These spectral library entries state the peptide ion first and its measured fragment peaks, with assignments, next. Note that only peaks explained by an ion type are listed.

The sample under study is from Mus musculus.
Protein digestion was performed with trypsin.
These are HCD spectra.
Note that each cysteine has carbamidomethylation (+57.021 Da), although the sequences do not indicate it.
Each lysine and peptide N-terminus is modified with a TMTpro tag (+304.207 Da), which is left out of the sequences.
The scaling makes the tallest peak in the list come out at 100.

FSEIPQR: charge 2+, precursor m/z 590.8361
158.09 8 y1-NH3
175.12 59 y1
286.15 7 y2-NH3
305.21 9 whole tag
383.20 68 y3-NH3
400.23 35 y3
424.29 7 a1
452.28 20 b1
513.31 75 y4
539.32 10 b2
581.83 11 parent-H2O++
640.36 12 a3
650.35 8 b3-H2O
668.36 100 b3
729.39 22 y6
753.45 14 a4
781.44 91 b4
1006.56 15 b6
Confidence: 99%

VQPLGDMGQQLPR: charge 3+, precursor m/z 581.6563
175.12 5 y1
183.15 16 internal PL-CO
186.09 2 internal GQ
211.14 3 internal PL
255.15 4 y2-NH3
268.17 2 internal PLG
272.17 21 y2
305.21 3 whole tag
314.15 1 internal GQQ
317.13 1 internal MGQ
376.29 3 a1
383.19 11 internal PLGD
385.26 6 y3
404.28 27 b1
496.29 1 y4-NH3
504.35 3 a2
513.31 8 y4
515.32 2 b2-NH3
532.34 100 b2
606.31 4 y11++
624.35 1 y5-NH3
641.37 6 y5
681.37 3 y6-NH3
698.39 34 y6
714.48 2 a4
742.48 6 b4
799.50 3 b5
812.41 1 y7-NH3
829.44 22 y7
897.50 2 b6-NH3
914.53 18 b6
944.46 11 y8
983.47 2 y9-H2O
984.46 4 y9-NH3
1001.48 70 y9
1045.57 3 b7
1102.59 2 b8
1114.57 6 y10
1211.62 6 y11
1230.65 1 b9
Confidence: 99%